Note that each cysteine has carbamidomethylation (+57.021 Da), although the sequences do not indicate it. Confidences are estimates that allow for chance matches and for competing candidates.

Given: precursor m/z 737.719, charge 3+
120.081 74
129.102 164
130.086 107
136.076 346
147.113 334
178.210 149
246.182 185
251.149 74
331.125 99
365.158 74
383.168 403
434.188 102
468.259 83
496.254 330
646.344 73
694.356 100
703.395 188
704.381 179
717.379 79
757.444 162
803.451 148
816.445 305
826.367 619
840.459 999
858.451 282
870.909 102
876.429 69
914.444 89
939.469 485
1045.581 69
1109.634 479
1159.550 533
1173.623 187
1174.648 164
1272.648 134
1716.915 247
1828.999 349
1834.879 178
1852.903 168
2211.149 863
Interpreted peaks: y1 (147.113); y2 (246.182); y6 (703.395); y7 (840.459); y10 (1109.634); y16++ (858.451); y17 (1828.999); b4 (383.168); b5 (496.254); b9 (826.367); b10 (939.469); b12 (1159.550); b17++ (876.429); b18 (1852.903); y1-H2O (129.102); y1-NH3 (130.086); b4-H2O (365.158); b18-H2O (1834.879); a5 (468.259); parent (2211.149); int HI (251.149); int TGGD (331.125); Imm-Y (136.076)
Shortlist:
- TGSHITGGDLYGLVHENTLVK - confident
PTMs: none | Elemental formula: C97H155N27O32 | Calculated monoisotopic mass: 2210.1331 Da | Matched intensity: 76% | Backbone bonds with an ion: 12 of 20 | Organism: Trichoplusia ni | Observed mass: 2210.135 Da | Stretches of unproven order: T1-H4, T6-D9, L13-V14, E16-N17

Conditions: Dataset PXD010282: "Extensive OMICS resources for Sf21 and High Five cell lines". Species listed for the study: Spodoptera frugiperda and Trichoplusia ni. Conditions of this sample: strain: High Five; material: cells; extract: tryptic peptides, high pH reversed-phase prefractionated; method: MaxQuant Andromeda peak list, HCD FTMS. The peptides result from digestion with trypsin. Where isotope peaks gave a fragment's charge, it was converted to its singly charged m/z.